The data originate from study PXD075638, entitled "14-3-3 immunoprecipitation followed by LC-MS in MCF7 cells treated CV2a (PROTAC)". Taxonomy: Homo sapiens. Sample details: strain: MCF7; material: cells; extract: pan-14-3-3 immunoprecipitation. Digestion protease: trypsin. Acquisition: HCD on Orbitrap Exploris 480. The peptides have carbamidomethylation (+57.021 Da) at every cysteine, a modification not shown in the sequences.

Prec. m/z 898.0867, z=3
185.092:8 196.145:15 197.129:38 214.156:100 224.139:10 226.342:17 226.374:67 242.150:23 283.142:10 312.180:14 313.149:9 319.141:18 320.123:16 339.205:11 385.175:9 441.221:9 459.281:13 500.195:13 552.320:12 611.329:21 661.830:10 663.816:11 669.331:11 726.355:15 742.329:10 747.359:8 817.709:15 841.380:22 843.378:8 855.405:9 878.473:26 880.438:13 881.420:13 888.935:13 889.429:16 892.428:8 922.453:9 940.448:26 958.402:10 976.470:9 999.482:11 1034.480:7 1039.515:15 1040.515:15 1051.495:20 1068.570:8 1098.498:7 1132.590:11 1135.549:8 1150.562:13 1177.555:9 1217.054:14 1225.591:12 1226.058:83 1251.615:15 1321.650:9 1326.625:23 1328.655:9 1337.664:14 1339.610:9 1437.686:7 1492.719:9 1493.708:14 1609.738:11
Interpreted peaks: y2 +HR = 312.180, y3 +E = 441.221, y5 +GL = 611.329, y6 +D = 726.355, y7 +D = 841.380, y8 +V = 940.448, y9 +V = 1039.515, y11 +GQ[Deamidated] = 1225.591, y12++ +P = 661.830, y15 +GGG = 1493.708, y15++ = 747.359, y17++ +TD = 855.405, y19++ +LE = 976.470, y21++ +ED = 1098.498, y24++ +PSA = 1226.058, y24+++ = 817.709, b2 +QI = 242.150, b3 +P = 339.205, y8-H2O = 922.453, y10-H2O = 1150.562, y24-H2O++ = 1217.054, b2-H2O = 224.139, a2 = 214.156, precursor-NH3+++ = 892.428, PS internal = 185.092, PSAE internal = 385.175, y9 M+1 = 1040.515
What it could be: {"QIPSAEDLETDGGGPGQ[Deamidated]VVDDGLEHR": "95%"}
PTMs: deamidation on Q17
Chemical formula: C111H174N32O46
Matched intensity: 49%
Backbone bonds with an ion: 15 of 25
Protein: Histone deacetylase 7 (HDAC7, Q8WUI4)
Protein's organism: Homo sapiens
Stretches of unproven order: Q1-I2, S4-A5, E6-D7, L8-E9, T10-D11, G16-Q17, G22-L23, H25-R26